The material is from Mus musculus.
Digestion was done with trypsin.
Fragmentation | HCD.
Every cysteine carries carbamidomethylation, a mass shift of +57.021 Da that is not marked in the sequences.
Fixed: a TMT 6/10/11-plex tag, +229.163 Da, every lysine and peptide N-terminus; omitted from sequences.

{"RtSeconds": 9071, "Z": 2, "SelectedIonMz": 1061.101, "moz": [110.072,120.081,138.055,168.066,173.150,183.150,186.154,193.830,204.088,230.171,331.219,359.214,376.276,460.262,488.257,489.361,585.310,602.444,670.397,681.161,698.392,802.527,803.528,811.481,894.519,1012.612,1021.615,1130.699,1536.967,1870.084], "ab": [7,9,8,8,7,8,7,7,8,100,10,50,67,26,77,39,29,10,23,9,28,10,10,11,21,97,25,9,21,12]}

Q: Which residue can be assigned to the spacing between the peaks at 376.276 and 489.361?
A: The gap equals 113.085 and corresponds to leucine or isoleucine (L/I), which has a residue mass of 113.084.

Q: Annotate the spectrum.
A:
376.276 y1
489.361 y2
602.444 y3
802.527 y5
359.214 b1
488.257 b2
585.310 b3
698.392 b4
811.481 b5
894.519 b6-H3PO4
331.219 a1
460.262 a2
670.397 a4
230.171 intact tag
803.528 y5 iso1

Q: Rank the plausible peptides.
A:
  EEPILT[Phospho]LVDEAIIK [very strong]

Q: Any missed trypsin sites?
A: None.

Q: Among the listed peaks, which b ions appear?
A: b1, b2, b3, b4 and b5.

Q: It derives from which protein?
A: Protein kinase C epsilon type (Prkce, P16054), residues 705 to 718.

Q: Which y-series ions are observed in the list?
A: y1, y2, y3 and y5.